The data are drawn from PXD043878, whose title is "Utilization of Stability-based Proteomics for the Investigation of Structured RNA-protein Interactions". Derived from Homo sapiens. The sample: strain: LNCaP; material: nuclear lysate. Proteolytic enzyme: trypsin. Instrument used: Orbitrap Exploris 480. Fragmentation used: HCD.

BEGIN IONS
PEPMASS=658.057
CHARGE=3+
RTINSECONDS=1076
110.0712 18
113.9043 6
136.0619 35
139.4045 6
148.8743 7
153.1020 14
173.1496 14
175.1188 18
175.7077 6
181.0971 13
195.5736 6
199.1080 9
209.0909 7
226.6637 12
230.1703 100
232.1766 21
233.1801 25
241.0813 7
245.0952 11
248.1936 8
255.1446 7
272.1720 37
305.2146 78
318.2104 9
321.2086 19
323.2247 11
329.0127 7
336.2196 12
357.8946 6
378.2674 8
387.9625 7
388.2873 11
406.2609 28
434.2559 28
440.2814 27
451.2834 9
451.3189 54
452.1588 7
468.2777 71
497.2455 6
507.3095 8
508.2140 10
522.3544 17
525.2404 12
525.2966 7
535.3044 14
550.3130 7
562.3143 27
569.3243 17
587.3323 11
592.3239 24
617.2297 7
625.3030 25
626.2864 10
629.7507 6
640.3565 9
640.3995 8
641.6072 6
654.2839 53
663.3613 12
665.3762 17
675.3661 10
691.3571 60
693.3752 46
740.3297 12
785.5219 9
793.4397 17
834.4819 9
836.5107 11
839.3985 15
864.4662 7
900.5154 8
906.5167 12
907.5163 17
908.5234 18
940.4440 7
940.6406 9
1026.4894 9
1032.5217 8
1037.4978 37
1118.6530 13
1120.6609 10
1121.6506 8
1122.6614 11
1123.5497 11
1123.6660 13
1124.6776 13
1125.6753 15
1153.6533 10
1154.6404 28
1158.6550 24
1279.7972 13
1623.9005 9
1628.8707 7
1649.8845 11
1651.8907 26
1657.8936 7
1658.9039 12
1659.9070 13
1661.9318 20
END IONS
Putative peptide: (tmtpro)-TEGTPNQGK(tmtpro)K(tmtpro), probability 90%
Calculated mass: 1971.1571 Da
Species: Homo sapiens
Residues whose order the peaks leave open: P5-Q7, G8-K9
Identified fragments:
305.2146  cleaved tag
378.2674  a1
406.2609  b1
451.3189  y1
507.3095  a2
535.3044  b2
592.3239  b3
640.3995  y6++
665.3762  a4
675.3661  b4-H2O
693.3752  b4
940.6406  y3
1032.5217  b7
1279.7972  y6